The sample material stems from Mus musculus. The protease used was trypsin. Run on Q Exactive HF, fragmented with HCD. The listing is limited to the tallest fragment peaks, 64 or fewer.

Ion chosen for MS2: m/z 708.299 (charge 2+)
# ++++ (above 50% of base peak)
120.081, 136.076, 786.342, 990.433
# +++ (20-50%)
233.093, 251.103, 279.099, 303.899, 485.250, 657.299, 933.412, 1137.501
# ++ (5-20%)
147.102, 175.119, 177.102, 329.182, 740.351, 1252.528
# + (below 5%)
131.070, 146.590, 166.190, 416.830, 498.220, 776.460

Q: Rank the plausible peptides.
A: {"YDFGFEGDFYR": "99%"}

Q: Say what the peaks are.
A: 120.081 immonium F, 136.076 immonium Y, 990.433 y8, 786.342 y6, 657.299 y5, 1137.501 y9, 279.099 b2, 485.250 y3, 933.412 y7, 251.103 a2, 175.119 y1, 1252.528 y10

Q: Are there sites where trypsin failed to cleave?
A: There are none.

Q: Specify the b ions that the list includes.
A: b2.

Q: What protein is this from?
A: Collagen alpha-2(I) chain (Col1a2, Q01149), residues 1114 to 1124.

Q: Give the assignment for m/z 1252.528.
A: The ion y10 gives the peak at m/z 1252.528; it corresponds to the last 10 residues (DFGFEGDFYR), charge 1+.